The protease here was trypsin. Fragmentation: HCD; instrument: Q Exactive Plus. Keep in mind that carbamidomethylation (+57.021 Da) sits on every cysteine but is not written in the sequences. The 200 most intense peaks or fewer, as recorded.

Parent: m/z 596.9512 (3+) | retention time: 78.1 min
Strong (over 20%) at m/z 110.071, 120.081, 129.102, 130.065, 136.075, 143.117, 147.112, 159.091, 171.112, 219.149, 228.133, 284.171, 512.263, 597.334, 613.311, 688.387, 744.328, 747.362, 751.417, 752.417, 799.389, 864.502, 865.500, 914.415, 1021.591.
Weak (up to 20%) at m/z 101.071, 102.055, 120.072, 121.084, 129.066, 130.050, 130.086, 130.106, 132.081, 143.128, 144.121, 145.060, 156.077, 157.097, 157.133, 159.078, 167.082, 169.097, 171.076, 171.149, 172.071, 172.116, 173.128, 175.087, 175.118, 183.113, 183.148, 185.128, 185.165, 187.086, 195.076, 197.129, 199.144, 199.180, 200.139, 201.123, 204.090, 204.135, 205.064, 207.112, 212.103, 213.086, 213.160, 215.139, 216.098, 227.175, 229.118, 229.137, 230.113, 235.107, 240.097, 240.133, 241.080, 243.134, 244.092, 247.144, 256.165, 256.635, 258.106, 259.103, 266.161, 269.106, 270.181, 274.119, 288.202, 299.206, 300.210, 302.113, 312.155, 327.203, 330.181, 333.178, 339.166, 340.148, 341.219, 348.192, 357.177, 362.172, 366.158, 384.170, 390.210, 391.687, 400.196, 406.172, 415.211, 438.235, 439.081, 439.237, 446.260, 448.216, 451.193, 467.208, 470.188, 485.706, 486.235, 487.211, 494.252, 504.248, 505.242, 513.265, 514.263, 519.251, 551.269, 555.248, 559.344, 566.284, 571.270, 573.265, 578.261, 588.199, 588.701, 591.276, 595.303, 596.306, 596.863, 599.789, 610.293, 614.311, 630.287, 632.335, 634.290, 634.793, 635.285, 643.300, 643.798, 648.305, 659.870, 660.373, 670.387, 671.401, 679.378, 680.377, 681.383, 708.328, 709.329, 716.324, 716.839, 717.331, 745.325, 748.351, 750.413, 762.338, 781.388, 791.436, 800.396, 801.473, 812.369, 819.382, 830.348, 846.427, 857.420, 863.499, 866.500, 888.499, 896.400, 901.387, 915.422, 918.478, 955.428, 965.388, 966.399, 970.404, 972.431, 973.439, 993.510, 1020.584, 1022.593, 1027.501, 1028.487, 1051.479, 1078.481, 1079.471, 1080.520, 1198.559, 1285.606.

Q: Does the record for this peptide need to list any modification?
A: No reportable modification.

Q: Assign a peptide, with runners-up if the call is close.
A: QEVFSGNLDWTPMHK
Assignment confidence: firm

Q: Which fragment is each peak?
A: 147.112 -> y1 +K; 284.171 -> y2 +H; 415.211 -> y3 +M; 512.263 -> y4 +P; 256.635 -> y4(2+); 613.311 -> y5 +T; 799.389 -> y6 +W; 400.196 -> y6(2+); 914.415 -> y7 +D; 1027.501 -> y8 +L; 571.270 -> y9(2+) +N; 1198.559 -> y10 +G; 599.789 -> y10(2+); 1285.606 -> y11 +S; 643.300 -> y11(2+); 716.839 -> y12(2+) +F; 258.106 -> b2 +QE; 357.177 -> b3 +V; 504.248 -> b4 +F; 591.276 -> b5 +S; 762.338 -> b7 +GN; 129.102 -> y1-H2O; 130.086 -> y1-NH3; 266.161 -> y2-H2O; 494.252 -> y4-H2O; 595.303 -> y5-H2O; 391.687 -> y6-NH3(2+); 896.400 -> y7-H2O; 505.242 -> y8-H2O(2+); 634.290 -> y11-H2O(2+); 634.793 -> y11-NH3(2+); 708.328 -> y12-NH3(2+); 240.097 -> b2-H2O; 241.080 -> b2-NH3; 339.166 -> b3-H2O; 340.148 -> b3-NH3; 486.235 -> b4-H2O; 573.265 -> b5-H2O; 630.287 -> b6-H2O; 744.328 -> b7-H2O; 857.420 -> b8-H2O; 972.431 -> b9-H2O; 101.071 -> a1; 230.113 -> a2; 145.060 -> internal-SG; 172.071 -> internal-GN; 200.139 -> internal-NL-CO; 201.123 -> internal-EV-CO; 207.112 -> internal-FS-CO; 219.149 -> internal-VF-CO; 228.133 -> internal-NL; 229.118 -> internal-EV; 235.107 -> internal-FS; 247.144 -> internal-VF; 259.103 -> internal-SGN; 269.106 -> internal-MH; 274.119 -> internal-DW-CO; 302.113 -> internal-DW; 366.158 -> internal-PMH; 406.172 -> internal-FSGN; 467.208 -> internal-TPMH; 102.055 -> imm E; 110.071 -> imm H; 120.081 -> imm F; 159.091 -> imm W; 121.084 -> imm F isotope; 229.137 -> internal-NL isotope; 513.265 -> y4 isotope; 514.263 -> y4 2nd isotope; 614.311 -> y5 isotope; 643.798 -> y11(2+) isotope; 745.325 -> b7-H2O isotope; 800.396 -> y6 isotope; 915.422 -> y7 isotope; 973.439 -> b9-H2O isotope

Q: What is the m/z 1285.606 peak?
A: The peak at m/z 1285.606 comes from y11, that is, the last 11 residues (SGNLDWTPMHK), charge 1+.

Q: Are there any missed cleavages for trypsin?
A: None present.